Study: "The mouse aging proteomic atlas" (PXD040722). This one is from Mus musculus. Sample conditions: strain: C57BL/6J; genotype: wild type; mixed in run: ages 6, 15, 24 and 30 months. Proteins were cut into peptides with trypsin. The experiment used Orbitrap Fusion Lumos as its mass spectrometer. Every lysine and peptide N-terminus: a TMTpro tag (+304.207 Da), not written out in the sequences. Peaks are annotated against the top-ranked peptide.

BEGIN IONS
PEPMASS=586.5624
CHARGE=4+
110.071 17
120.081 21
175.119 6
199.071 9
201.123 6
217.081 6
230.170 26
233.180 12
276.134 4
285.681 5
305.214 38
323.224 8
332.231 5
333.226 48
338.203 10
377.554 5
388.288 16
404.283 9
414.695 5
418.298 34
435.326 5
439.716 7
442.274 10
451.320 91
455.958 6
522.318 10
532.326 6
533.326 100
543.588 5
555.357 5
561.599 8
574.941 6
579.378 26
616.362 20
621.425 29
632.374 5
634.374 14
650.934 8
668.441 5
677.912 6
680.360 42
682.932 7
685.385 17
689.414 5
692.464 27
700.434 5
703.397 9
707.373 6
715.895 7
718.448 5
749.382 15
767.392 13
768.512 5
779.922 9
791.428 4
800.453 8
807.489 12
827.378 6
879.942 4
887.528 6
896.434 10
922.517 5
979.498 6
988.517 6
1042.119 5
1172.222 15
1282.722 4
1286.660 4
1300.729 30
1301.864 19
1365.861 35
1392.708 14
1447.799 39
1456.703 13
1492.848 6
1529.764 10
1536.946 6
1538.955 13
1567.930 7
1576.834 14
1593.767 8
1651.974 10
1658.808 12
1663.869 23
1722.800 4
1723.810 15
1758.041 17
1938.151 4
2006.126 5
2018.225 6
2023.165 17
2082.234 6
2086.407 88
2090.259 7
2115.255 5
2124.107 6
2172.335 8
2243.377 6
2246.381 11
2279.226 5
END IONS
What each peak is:
  451.32 y1 +K
  621.43 y3 +VA
  887.53 y5 +HE
  522.32 y6(2+) +R
  1300.73 y8 +QE
  1447.80 y9 +F
  1576.83 y10 +E
  1663.87 y11 +S
  418.30 b1 +L
  533.33 b2 +D
  680.36 b3 +M(+15.99)
  767.39 b4 +S
  896.43 b5 +E
  1456.70 b9
  1593.77 b10 +H
  1722.80 b11 +E
  574.94 b11(3+)
  1282.72 y8-18
  715.90 y9-17(2+)
  779.92 y10-18(2+)
  616.36 b3-64
  703.40 b4-64
  749.38 b4-18
  1392.71 b9-64
  1529.76 b10-64
  1658.81 b11-64
  110.07 imm H
  120.08 imm F
  305.21 intact tag
Likeliest peptide: LDM(+15.99)SEFQERHEVAK
Certainty: very strong
PTMs: oxidation on M3 | Precursor mass error: +0.8 ppm | Cleavages seen: 11 of 13 | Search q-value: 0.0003 | Taxon: Mus musculus | Neutral mass: 2342.220 Da | Order not shown by the fragments: Q7-E8, V12-A13